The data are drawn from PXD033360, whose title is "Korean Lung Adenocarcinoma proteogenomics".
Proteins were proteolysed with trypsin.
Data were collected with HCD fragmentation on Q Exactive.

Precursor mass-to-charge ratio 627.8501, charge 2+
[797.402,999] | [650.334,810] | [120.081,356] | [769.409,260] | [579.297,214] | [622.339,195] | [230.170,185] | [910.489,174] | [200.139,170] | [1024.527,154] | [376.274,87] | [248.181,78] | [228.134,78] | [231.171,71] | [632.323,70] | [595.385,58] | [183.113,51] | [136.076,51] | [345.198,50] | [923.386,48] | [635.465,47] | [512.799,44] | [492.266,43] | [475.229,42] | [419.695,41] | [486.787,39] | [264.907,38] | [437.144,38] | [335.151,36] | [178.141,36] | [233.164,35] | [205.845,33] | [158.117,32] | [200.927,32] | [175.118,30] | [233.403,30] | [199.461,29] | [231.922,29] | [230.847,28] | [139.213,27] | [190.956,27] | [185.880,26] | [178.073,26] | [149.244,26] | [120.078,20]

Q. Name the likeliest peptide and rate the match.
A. [TMT6plex]-DFSAFINLV (99%)

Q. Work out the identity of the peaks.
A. {"120.081": "imm. F", "200.139": "internal IN-CO", "228.134": "internal IN", "230.170": "tag ion", "231.171": "y2", "345.198": "b1", "492.266": "b2", "579.297": "b3", "622.339": "a4", "632.323": "b4-H2O", "650.334": "b4", "769.409": "a5", "797.402": "b5", "910.489": "b6", "1024.527": "b7"}

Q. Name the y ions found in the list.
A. y2.

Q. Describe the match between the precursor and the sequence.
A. Theoretical m/z 627.8502; mass error -0.2 ppm.

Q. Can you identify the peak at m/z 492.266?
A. The peak at m/z 492.266 is the ion b2, which here means the first 2 residues (DF), charge 1+.

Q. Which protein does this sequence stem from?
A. DNA-dependent protein kinase catalytic subunit (PRKDC, P78527), residues 619 to 627.